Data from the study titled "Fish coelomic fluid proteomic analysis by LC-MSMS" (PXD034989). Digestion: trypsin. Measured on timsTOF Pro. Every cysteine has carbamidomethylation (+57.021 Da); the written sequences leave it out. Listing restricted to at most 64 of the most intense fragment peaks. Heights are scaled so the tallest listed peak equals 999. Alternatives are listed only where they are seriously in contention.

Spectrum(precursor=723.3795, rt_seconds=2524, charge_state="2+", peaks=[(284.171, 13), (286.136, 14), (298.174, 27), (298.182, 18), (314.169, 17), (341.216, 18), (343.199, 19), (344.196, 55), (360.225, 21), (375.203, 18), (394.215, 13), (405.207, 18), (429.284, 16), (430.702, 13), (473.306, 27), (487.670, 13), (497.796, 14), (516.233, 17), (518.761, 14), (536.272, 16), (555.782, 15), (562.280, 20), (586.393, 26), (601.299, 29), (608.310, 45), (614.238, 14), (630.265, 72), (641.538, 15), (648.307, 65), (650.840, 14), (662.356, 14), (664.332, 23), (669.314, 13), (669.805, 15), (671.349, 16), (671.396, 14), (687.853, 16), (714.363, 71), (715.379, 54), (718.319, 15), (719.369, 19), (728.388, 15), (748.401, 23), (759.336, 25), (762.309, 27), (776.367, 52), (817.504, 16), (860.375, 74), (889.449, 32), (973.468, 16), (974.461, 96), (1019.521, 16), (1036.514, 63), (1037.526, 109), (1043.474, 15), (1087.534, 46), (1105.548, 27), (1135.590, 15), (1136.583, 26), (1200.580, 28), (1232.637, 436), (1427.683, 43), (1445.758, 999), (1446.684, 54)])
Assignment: NVPVFIQYSNHK
Match probability: 0.99
Runners-up: n/a
Chemical formula: C67H100N18O18
Theoretical neutral mass: 1444.7463 Da
Cleavages seen: 7 of 11
Observed mass: 1444.744 Da
Annotation: y2 (284.171), PVF internal (344.196), VFI internal (360.225), y8 2+ (518.761), y10-NH3 2+ (608.310), y5 (648.307), PVFIQY internal (748.401), y6-NH3 (759.336), y6 (776.367), y7 (889.449), y8 (1036.514), y9 (1135.590), y10 (1232.637)